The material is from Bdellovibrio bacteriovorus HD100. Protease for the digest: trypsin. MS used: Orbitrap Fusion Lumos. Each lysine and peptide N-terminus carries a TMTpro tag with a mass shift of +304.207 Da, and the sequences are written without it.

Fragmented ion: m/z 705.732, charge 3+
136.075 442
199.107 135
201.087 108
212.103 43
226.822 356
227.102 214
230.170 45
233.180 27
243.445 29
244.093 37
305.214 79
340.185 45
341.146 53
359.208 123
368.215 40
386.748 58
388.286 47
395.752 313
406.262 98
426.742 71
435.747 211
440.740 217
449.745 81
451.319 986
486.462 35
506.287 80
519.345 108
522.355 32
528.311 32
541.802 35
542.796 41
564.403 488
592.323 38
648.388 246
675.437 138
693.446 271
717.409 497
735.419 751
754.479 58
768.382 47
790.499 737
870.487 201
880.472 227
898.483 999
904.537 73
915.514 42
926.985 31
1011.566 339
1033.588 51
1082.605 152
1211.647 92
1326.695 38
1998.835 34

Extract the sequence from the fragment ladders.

Converting the precursor at m/z 705.732 (3+) to neutral mass gives 2114.174 Da.

Beginning at water plus a proton (19.018), read the y ions from the C-terminus:
y1 451.319: +432.301 = K(+304.21)
y2 564.403: +113.084 = L/I
y3 693.446: +129.043 = E
y4 790.499: +97.053 = P
y5 904.537: +114.038 = N
y6 1033.588: +129.051 = E
What is left from the last y ion to MH+: 1081.59 = a stretch of undetermined residues

Series: b; read from: N-terminus; start: a proton (1.007):
b1 406.262: +405.255 = T with the terminal +304.21
b2 519.345: +113.083 = L/I
b3 648.388: +129.043 = E
b4 735.419: +87.031 = S
b5 898.483: +163.064 = Y
b6 1011.566: +113.083 = L/I
b7 1082.605: +71.039 = A
b8 1211.647: +129.042 = E

The assignment is TLESYLAENPEIK, and calculation gives its mass as 2114.176 Da. Caveat: nothing in these steps tells L from I.

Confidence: very high
Fragment ions: Y immonium = 136.08, int. PE-CO = 199.11, int. AE = 201.09, int. NP = 212.10, int. PE = 227.10, int. EN = 244.09, whole tag = 305.21, int. PEI = 340.19, int. ENP = 341.15, y4-H2O 2+ = 386.75, y4 2+ = 395.75, b1 = 406.26, y1 = 451.32, b2 = 519.35, y2 = 564.40, b3 = 648.39, y3-H2O = 675.44, y3 = 693.45, b4-H2O = 717.41, b4 = 735.42, y4 = 790.50, a5 = 870.49, b5-H2O = 880.47, b5 = 898.48, y5 = 904.54, b6 = 1011.57, y6 = 1033.59, b7 = 1082.61, b8 = 1211.65